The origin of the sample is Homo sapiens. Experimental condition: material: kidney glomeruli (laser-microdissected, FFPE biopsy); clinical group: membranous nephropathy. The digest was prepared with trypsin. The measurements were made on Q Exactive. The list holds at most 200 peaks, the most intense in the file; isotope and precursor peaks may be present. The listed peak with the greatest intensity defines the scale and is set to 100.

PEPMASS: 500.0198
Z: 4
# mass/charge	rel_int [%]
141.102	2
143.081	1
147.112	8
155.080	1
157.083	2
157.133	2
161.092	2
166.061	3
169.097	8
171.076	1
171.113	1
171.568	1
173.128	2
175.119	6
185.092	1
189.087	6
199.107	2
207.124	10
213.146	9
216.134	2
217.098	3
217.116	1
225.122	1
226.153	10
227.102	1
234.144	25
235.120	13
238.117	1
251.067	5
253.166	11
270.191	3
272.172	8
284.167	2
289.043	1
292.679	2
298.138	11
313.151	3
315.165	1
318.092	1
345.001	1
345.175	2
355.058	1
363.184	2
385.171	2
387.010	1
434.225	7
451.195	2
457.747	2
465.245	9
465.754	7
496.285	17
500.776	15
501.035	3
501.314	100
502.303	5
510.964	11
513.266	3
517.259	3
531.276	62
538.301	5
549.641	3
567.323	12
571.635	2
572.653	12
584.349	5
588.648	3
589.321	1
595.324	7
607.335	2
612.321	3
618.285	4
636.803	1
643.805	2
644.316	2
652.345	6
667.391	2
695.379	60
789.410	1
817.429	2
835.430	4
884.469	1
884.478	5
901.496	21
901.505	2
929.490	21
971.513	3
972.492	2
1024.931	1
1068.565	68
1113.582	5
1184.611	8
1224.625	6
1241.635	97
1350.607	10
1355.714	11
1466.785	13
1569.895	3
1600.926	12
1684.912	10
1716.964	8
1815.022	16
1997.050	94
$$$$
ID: LRPEAQPHPSAGPKPAESK - 0.99
Mass error: +0.5 ppm
Matched intensity: 65%
Bond coverage: 14 of 18
Protein match: Tight junction protein 1 (TJP1, Q07157)
Position in protein: 1171-1189
Taxon: Homo sapiens
Order not shown by the fragments: L1-R2, P3-E4, P7-H8, P13-K14
Fragment assignments: 1241.635 b(12), 1997.050 parent, 1068.565 y(11), 531.276 y(5), 695.379 b(6), 234.144 y(2), 929.490 b(8), 901.496 a(8), 496.285 b(4), 235.120 int PH, 1466.785 b(14), 567.323 b(5), 253.166 b(2)-NH3, 298.138 int PEA, 207.124 int PH-CO, 226.153 int PK, 465.245 b(8)++, 169.097 int PA, 147.112 y(1), 1184.611 b(11), 434.225 y(4), 175.119 b(3)-H2O++, 1113.582 b(10), 884.478 y(9), 612.321 b(12)-H2O++, 313.151 int PSAG, 971.513 y(10), 270.191 b(2), 513.266 y(5)-H2O, 588.648 b(17)+++, 385.171 int PAES, 667.391 a(6), 141.102 int PA-CO, 345.175 y(3)-H2O, 216.134 y(2)-H2O, 363.184 y(3), 284.167 b(5)++, 199.107 int PE-CO, 185.092 int PS, 217.116 y(2)-NH3, 227.102 int PE, 155.080 int GP